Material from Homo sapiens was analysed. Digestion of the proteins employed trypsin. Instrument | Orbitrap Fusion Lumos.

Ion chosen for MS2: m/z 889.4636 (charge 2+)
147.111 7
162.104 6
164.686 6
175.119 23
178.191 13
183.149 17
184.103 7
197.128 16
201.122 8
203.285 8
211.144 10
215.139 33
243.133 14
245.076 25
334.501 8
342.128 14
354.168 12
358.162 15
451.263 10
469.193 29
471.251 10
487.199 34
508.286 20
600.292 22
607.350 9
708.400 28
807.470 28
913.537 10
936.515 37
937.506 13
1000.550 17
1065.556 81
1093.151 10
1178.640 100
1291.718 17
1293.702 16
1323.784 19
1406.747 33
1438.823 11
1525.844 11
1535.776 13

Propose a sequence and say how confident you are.
EIEDIIEEVTVGYIR - 99%

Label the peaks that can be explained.
y1+ at 175.12, y3+ at 451.26, y4+ at 508.29, y5+ at 607.35, y6+ at 708.40, y7+ at 807.47, y8+ at 936.52, y9+ at 1065.56, y10+ at 1178.64, y11+ at 1291.72, y12+ at 1406.75, y13+ at 1535.78, b2+ at 243.13, b4+ at 487.20, b5+ at 600.29, b3-H2O+ at 354.17, b4-H2O+ at 469.19, a2+ at 215.14, internal-VT at 201.12, internal-ED at 245.08, internal-IED at 358.16

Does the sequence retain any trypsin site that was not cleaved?
It has none.

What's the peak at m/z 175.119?
The ion observed at m/z 175.119 is y1+. It represents the last residue (R), charge 1+.

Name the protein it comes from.
Ras GTPase-activating-like protein IQGAP2 (IQGAP2, Q13576), residues 639 to 653.

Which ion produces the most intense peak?
That's y10+ at m/z 1178.640, in other words the last 10 residues (IEEVTVGYIR), charge 1+.